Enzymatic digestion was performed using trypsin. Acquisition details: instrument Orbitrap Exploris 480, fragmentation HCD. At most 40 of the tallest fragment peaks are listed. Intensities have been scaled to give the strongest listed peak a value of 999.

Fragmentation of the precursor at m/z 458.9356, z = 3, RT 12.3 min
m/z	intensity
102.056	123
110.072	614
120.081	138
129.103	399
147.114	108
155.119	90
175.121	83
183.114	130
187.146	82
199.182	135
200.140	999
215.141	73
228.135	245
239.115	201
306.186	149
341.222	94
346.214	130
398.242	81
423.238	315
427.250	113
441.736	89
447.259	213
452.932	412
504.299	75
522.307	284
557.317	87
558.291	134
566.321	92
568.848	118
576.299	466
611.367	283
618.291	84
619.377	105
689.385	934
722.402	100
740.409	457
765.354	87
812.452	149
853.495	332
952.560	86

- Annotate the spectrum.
  147.114  y1 +K
398.242  y4 +PGP
611.367  y6 +GR
306.186  y6++
740.409  y7 +E
853.495  y8 +L
427.250  y8++
952.560  y9 +V
568.848  y11++ +LA
619.377  y12++ +T
239.115  b2 +HT
423.238  b4 +LA
522.307  b5 +V
566.321  b11++
129.103  y1-H2O
722.402  y7-H2O
504.299  b5-H2O
557.317  b11-H2O++
452.932  p-H2O+++
187.146  TL-CO internal
215.141  TL internal
102.056  Imm-E
110.072  Imm-H

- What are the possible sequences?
  HTLAVLEGRPGPK
Confidence in the match: very strong, 99%
Apparently also in the isolation window: NLLETAQK/2 at m/z 458.76, with b2 228.135, b3 341.222, y3 346.214, y4 447.259, y5 576.299, y6 689.385